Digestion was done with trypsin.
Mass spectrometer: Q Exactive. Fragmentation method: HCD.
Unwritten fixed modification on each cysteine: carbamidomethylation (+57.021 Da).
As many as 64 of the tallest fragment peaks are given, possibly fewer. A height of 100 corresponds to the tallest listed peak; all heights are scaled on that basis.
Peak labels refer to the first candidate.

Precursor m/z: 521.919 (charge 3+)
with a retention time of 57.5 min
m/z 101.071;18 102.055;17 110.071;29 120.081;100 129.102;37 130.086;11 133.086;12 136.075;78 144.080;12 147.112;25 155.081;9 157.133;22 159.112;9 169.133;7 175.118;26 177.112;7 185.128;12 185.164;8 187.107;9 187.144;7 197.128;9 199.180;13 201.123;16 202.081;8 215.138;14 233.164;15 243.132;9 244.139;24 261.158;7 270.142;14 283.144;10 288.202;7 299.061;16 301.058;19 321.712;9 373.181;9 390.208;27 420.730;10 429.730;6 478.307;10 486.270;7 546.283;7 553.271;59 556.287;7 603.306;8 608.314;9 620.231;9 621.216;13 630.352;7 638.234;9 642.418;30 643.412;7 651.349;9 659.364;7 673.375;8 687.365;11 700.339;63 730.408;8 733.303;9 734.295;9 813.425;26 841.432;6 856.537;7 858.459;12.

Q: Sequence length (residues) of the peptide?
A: Peptide length = 13 residues.

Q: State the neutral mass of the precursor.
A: Neutral mass: 1562.735 Da; formula: (m/z − 1.00728) × 3.

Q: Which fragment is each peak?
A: 101.071 -> Q immonium | 102.055 -> E immonium | 120.081 -> F immonium | 136.075 -> Y immonium | 175.118 -> y1 | 202.081 -> b2 | 233.164 -> internal LF-28 | 244.139 -> y2-18 | 261.158 -> internal LF | 373.181 -> y3-17 | 390.208 -> y3 | 553.271 -> y4 | 608.314 -> y10-18(2+) | 620.231 -> b6-18 | 621.216 -> b6-17 | 638.234 -> b6 | 700.339 -> y5 | 734.295 -> b7-17 | 813.425 -> y6

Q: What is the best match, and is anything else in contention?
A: NSESGYILFYQSR
Conf.: 0.99

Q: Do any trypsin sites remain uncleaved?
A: None present.

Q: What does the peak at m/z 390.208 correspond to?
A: You are looking at y3 at m/z 390.208, which corresponds to the last 3 residues (QSR), charge 1+.

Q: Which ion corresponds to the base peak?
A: The peak at m/z 120.081 belongs to F immonium, i.e. the immonium ion of phenylalanine.